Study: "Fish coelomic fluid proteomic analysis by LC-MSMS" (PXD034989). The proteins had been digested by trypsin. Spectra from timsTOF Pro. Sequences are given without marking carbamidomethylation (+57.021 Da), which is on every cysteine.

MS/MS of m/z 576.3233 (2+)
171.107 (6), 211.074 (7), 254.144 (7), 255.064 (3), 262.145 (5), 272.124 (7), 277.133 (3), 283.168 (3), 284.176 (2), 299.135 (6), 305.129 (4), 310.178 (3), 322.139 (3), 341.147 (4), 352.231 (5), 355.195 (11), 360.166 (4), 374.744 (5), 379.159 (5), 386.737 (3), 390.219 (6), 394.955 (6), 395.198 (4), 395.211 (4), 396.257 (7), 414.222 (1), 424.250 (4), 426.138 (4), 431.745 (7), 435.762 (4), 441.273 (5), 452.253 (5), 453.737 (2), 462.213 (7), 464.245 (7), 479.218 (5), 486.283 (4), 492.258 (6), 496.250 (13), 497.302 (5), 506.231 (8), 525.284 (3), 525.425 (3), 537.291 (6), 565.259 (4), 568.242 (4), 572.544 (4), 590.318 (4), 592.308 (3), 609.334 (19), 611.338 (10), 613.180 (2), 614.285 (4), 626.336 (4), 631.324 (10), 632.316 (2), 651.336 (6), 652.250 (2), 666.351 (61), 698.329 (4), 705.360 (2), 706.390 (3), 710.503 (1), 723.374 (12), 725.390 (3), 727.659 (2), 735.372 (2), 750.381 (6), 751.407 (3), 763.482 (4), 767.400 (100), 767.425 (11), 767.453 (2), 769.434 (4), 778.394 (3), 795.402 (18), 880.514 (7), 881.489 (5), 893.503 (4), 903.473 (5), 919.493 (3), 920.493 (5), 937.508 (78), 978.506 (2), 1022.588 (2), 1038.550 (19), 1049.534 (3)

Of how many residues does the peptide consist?
Residues: 11.

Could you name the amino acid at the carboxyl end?
R, that is, arginine.

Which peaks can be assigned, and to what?
b3-H2O 254.144; TGY internal 322.139; y3 395.198; y8-H2O++ 431.745; y4-NH3 479.218; b5 486.283; y4 496.250; y5-NH3 592.308; y5 609.334; y6 666.351; y7-NH3 750.381; y7 767.400; y9-H2O 919.493; y9-NH3 920.493; y9 937.508; y10 1038.550

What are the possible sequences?
1. LTGLTGLTGYR [99%]

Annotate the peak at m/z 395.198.
m/z 395.198 corresponds to y3, i.e. the last 3 residues (GYR), charge 1+.

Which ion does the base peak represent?
Peak m/z 767.400 -> y7: the last 7 residues (TGLTGYR), charge 1+.

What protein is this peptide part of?
Fibronectin (fn1a, A0A8C9XY41, Sander lucioperca), residues 1776 to 1786.